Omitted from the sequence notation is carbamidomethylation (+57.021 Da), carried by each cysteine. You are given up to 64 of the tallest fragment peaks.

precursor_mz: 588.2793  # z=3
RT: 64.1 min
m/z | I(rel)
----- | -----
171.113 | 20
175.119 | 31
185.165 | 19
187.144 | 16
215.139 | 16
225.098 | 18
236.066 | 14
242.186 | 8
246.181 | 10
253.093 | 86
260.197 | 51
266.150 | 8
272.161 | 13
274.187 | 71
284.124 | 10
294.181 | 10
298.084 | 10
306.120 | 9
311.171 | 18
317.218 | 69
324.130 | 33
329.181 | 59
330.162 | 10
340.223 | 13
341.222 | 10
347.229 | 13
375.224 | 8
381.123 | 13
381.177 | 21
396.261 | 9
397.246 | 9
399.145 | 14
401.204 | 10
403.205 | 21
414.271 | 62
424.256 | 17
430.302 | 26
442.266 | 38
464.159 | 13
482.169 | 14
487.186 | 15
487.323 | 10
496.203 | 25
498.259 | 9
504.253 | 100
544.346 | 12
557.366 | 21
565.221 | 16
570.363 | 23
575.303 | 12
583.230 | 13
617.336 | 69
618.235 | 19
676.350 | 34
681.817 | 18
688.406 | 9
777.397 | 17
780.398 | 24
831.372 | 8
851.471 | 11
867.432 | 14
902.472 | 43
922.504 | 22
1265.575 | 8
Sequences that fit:
1. ITDAPPADDSYITNNR | almost certain
Modified residues: none; Calculated mass: 1761.8170 Da; Error: -0.5 ppm; Matched intensity: 32%; Bond coverage: 9 of 15; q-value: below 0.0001; From protein: Uncharacterized protein (SPO3431, Q5LMY1); Taxon: Ruegeria pomeroyi; Neutral mass: 1761.816 Da
Explained peaks: y1 (175.12), a2 (187.14), b2 (215.14), int. APP (266.15), int. DAP (284.12), int. ITN-H2O (311.17), int. ITN (329.18), int. DAPP (381.18), b4 (401.20), y3 (403.21), int. PPADD (496.20), b5 (498.26), y4 (504.25), y5 (617.34), y12^2+ (681.82), y6 (780.40), y7 (867.43), y11 (1265.58)
Likely also present: DHAYMPITVK (2+, m/z 587.80): y2 (246.18), b2 (253.09), b3 (324.13), y3 (347.23), y5 (557.37), b5 (618.24), y6 (688.41), y7 (851.47), y8 (922.50)

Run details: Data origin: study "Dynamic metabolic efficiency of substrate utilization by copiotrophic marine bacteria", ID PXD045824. Species listed for the study: Alteromonas macleodii and Ruegeria pomeroyi DSS-3. Experimental condition: strain: DSS-3; material: cells; medium: glucose + acetate. The protease here was trypsin. Analysis was carried out on Orbitrap Fusion.